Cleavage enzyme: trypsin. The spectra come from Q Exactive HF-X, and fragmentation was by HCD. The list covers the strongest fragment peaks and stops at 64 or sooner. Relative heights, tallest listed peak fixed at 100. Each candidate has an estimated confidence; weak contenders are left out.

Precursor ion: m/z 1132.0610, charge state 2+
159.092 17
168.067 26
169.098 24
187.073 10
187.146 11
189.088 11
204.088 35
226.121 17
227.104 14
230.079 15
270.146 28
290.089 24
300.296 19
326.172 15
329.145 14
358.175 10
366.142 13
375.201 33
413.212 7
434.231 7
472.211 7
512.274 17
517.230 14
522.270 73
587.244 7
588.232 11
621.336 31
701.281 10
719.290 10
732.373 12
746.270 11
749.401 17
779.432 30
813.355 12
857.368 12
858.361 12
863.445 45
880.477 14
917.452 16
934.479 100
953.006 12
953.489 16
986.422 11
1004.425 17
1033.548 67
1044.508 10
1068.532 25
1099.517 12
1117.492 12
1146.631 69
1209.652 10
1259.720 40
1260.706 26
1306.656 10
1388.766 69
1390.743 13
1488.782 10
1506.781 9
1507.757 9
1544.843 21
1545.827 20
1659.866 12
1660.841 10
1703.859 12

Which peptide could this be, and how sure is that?
#1 TSVNDSDGVEILVANQVFNNK: 99%

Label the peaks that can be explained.
375.201 → y3
522.270 → y4
621.336 → y5
749.401 → y6
863.445 → y7
934.479 → y8
1033.548 → y9
1146.631 → y10
1259.720 → y11
1388.766 → y12
1544.843 → y14
1659.866 → y15
189.088 → b2
517.230 → b5
719.290 → b7
1004.425 → b10
1117.492 → b11
358.175 → y3-NH3
732.373 → y6-NH3
917.452 → y8-NH3
270.146 → b3-H2O
587.244 → b6-NH3
701.281 → b7-H2O
857.368 → b9-H2O
858.361 → b9-NH3
986.422 → b10-H2O
230.079 → internal ND
329.145 → internal VND

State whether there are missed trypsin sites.
No missed sites.